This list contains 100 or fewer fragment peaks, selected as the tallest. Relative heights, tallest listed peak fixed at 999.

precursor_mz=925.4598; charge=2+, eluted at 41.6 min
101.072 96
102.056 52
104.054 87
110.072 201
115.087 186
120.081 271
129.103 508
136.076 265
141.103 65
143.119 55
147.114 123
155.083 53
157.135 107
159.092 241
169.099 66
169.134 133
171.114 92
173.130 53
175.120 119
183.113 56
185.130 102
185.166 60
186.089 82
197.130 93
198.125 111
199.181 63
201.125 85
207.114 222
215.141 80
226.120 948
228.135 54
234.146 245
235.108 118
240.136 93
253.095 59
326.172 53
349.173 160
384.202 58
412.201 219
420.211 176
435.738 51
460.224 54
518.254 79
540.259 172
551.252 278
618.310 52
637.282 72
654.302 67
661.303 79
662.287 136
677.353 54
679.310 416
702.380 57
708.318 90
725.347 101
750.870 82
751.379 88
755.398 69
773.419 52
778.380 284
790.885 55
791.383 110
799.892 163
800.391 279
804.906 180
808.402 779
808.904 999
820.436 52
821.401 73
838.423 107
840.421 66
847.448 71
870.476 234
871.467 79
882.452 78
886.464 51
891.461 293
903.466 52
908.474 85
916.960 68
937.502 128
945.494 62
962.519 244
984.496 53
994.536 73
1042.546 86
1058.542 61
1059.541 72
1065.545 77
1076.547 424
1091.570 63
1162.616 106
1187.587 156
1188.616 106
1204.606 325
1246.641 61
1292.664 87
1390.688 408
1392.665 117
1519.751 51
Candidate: SFPQWQNALVQMADSK (99%)
Modifications: none; Precursor mass error: +12.0 ppm; Intensity explained: 54%; Bond coverage: 12 of 15; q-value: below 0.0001; Species: Methanococcus maripaludis; Precursor neutral mass: 1848.905 Da; Stretches of unproven order: S1-F2, P3-Q4, N7-A8
Marked peaks: 101.072 (imm(Q)); 104.054 (imm(M)); 120.081 (imm(F)); 129.103 (y1-H2O); 147.114 (y1); 159.092 (imm(W)); 207.114 (a2); 234.146 (y2); 235.108 (b2); 349.173 (y3); 412.201 (int(PQW)); 420.211 (y4); 460.224 (b4); 540.259 (int(PQWQ)); 551.252 (y5); 654.302 (int(PQWQN)); 661.303 (y6-H2O); 662.287 (y6-NH3); 679.310 (y6); 750.870 (y13-H2O(2+)); 778.380 (y7); 799.892 (y14-NH3(2+)); 800.391 (y14-NH3(2+)+i); 808.402 (y14(2+)); 808.904 (y14(2+)+i); 891.461 (y8); 1058.542 (y10-H2O); 1059.541 (y10-H2O+i); 1076.547 (y10); 1187.587 (y11-NH3); 1204.606 (y11); 1390.688 (y12)

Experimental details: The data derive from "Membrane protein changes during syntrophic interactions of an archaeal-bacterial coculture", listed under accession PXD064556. The study's record names Nitratidesulfovibrio vulgaris str. Hildenborough and Methanococcus maripaludis S2. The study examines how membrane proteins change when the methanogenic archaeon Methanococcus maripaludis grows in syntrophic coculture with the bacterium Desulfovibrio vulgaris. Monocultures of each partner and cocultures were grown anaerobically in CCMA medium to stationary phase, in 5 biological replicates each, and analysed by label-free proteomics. Conditions of this sample: material: whole cells; medium: CCMA medium, anaerobic, 37 °C; time: stationary phase. Proteins were proteolysed with trypsin. Mass spectrometer Orbitrap Exploris 480, fragmentation HCD.